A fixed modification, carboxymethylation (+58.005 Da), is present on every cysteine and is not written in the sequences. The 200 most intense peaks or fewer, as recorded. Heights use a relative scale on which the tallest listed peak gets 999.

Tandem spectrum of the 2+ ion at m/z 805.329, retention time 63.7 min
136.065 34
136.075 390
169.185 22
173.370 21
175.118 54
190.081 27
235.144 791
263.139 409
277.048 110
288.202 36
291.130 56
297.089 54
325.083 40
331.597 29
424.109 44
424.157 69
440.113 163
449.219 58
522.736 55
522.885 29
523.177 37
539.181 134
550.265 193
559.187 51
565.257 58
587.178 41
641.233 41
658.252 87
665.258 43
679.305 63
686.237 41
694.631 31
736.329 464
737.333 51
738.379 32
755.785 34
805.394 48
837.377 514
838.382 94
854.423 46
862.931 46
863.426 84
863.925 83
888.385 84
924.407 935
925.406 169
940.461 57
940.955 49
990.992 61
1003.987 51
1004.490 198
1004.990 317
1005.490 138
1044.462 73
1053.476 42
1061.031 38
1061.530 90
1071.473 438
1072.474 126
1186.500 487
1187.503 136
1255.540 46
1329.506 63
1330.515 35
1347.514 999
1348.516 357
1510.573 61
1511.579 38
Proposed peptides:
1. VYCDFSTGETCIR: 0.99
Share of listed intensity explained: 78%
Cleavages seen: 12 of 12
Protein match: Collagen alpha-2(I) chain (COL1A2, P08123)
Observed mass: 1608.643 Da
Order taken from the database: none
Annotated peaks:
136.075  Imm-Y
175.118  y1
235.144  a2
263.139  b2
277.048  int CD
288.202  y2
297.089  int YC-28
325.083  int YC
424.157  b3
440.113  int YCD
449.219  y3
539.181  b4
550.265  y4
587.178  int YCDF
665.258  y11-18(2+)
679.305  y5
736.329  y6
737.333  y6+i
755.785  y12(2+)
837.377  y7
838.382  y7+i
924.407  y8
925.406  y8+i
1053.476  y9-18
1071.473  y9
1072.474  y9+i
1186.500  y10
1187.503  y10+i
1329.506  y11-18
1330.515  y11-18+i
1347.514  y11
1348.516  y11+i
1510.573  y12
1511.579  y12+i

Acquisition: Source organism: Homo sapiens. Experimental condition: strain: adipose-derived mesenchymal stromal cells; material: conditioned medium; treatment: none (resting); extract: proteins retained on 3 kDa filter. The protease here was trypsin. Analysis was carried out on Orbitrap Fusion.